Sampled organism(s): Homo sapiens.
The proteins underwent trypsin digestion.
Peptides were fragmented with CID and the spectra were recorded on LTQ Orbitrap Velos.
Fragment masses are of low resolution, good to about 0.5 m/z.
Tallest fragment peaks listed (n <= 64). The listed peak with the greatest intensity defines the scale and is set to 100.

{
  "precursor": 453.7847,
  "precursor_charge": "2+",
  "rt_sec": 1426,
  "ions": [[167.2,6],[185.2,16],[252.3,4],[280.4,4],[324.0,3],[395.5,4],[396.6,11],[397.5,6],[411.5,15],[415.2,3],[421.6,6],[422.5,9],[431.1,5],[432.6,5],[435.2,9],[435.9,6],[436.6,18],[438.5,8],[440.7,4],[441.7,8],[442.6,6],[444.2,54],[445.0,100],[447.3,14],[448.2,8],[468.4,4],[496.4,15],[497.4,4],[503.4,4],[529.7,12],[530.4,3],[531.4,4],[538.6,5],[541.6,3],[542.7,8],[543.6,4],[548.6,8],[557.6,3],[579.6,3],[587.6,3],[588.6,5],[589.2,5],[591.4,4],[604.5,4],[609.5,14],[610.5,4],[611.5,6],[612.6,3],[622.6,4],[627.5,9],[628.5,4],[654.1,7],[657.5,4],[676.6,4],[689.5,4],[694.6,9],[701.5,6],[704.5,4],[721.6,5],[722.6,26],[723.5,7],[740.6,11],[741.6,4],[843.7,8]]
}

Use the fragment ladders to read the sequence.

The precursor is at m/z 453.7847, its charge is 2+, and its neutral mass is 905.555 Da.

y ions: C-terminus first, starting mass water plus a proton (19.018):
y? 185.2: +166.2 = a stretch of undetermined residues
y? 411.5: +226.3 = perhaps E + P, or L/I + L/I (order unknown)
y? 627.5: +216.0 = perhaps D + T, or E + S (order unknown)
y? 740.6: +113.1 = L/I
Remaining mass between the last y ion and MH+: 166.0 = a stretch of undetermined residues

The b-ion series, read from the N-terminus, with a start of 1.007 (one proton):
b? 496.4: +495.4 = a stretch of undetermined residues
b? 609.5: +113.1 = L/I
b? 722.6: +113.1 = L/I
Gap from the last b ion to MH+ - H2O: 166.0 = a stretch of undetermined residues

Sequence with mass gaps: [gap 166.0]L[gap 216.0]LL[gap 166.2]. L is written for L/I.

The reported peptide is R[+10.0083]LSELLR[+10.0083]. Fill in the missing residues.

R[+10.0083] accounts for the 166.0 gap (calc. 166.109).
SE accounts for the 216.0 gap (calc. 216.075).
R[+10.0083] accounts for the 166.2 gap (calc. 166.109).
Calculated mass 905.556 Da; observed 905.555 Da.

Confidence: 0.98
Fragment assignments: {"445.0": "p-H2O(2+)", "722.6": "b6", "185.2": "y1", "411.5": "y3", "496.4": "b4", "609.5": "b5", "740.6": "y6", "627.5": "y5", "694.6": "a6", "167.2": "y1-H2O", "468.4": "a4", "252.3": "a2", "704.5": "b6-H2O", "741.6": "y6 iso1", "497.4": "b4 iso1", "628.5": "y5 iso1", "591.4": "b5-H2O"}